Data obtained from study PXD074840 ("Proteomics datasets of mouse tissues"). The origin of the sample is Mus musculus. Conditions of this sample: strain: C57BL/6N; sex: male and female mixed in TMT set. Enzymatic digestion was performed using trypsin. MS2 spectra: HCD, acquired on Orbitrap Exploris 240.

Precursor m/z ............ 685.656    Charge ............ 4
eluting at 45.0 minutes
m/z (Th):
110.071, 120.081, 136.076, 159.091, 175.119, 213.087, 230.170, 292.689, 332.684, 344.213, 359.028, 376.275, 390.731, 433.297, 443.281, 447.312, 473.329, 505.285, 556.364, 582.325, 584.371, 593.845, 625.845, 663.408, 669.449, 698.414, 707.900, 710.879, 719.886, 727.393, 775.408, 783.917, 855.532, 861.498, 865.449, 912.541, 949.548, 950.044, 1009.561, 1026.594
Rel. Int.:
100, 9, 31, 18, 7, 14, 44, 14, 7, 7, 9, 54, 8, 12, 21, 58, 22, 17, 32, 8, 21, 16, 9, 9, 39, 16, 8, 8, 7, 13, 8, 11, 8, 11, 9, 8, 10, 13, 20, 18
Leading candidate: (tmt)-NK(tmt)QELDIN(deam)NITTYK(tmt)K(tmt)
Match confidence: 0.50
Close rivals: something else (0.50)
Neutral mass: 2738.595 Da
Peak labels:
- y1, 376.275
- y7²⁺, 663.408
- b1, 344.213
- b6²⁺, 593.845
- b8²⁺, 707.900
- imm Y, 136.076
- tag ion, 230.170